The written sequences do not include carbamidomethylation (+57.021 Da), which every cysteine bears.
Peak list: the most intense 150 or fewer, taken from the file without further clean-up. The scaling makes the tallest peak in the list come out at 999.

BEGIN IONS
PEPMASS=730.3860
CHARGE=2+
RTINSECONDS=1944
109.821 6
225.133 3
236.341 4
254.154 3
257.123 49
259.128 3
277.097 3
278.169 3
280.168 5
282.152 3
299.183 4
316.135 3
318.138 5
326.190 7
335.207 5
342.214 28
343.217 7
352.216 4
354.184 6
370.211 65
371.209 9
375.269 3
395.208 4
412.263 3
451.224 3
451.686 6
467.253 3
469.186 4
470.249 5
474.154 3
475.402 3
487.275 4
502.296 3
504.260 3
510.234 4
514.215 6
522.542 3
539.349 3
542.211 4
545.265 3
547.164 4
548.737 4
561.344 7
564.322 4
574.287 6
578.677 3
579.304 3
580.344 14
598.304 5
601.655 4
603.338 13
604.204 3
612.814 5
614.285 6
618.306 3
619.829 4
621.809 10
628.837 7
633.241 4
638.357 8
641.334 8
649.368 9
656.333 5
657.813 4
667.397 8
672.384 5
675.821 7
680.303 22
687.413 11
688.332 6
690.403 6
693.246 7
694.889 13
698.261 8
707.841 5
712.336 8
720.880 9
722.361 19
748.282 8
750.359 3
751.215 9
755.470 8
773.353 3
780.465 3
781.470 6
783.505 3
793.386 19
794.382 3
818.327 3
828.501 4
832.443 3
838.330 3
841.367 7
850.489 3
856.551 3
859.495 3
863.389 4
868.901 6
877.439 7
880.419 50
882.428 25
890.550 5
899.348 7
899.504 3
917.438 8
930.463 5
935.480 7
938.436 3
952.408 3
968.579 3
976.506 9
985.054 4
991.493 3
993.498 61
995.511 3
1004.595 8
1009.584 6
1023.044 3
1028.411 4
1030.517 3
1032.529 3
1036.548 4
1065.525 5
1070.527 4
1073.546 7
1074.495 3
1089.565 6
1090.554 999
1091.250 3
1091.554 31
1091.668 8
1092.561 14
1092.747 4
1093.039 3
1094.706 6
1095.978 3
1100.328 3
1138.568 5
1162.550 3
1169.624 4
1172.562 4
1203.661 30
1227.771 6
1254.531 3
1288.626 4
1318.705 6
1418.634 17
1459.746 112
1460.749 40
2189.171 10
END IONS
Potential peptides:
1) AANIPLSINDFER (99%)
Modifications: none | Molecular formula: C64H102N18O21 | Matched intensity: 63% | Backbone bonds with an ion: 7 of 12 | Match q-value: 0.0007 | Order not fixed by the main ion series: A1-N3, N9-D10, F11-R13
Peak labels: 1090.554 (y9) | 370.211 (b4) | 993.498 (y8) | 880.419 (y7) | 257.123 (b3) | 1091.554 (y9 iso1) | 1203.661 (y10) | 342.214 (a4) | 680.303 (y5) | 793.386 (y6) | 580.344 (b6) | 1092.561 (y9 iso2) | 649.368 (b7-H2O) | 1073.546 (y9-NH3) | 343.217 (a4 iso1) | 863.389 (y7-NH3) | 794.382 (y6 iso1) | 467.253 (b5) | 780.465 (b8) | 451.224 (y3)

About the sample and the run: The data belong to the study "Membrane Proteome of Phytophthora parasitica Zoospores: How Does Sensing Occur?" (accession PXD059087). Biological source: Phytophthora nicotianae. Sample details: material: zoospore cell body membrane fraction; time: zoospore stage; medium: V8 liquid medium, then 2% water agar for 7 days, zoospores released in water; extract: membrane-enriched (Mem-PER), SDS-PAGE gel band in-gel tryptic digest. Proteins were digested with trypsin. What were the spectra measured on? timsTOF Pro.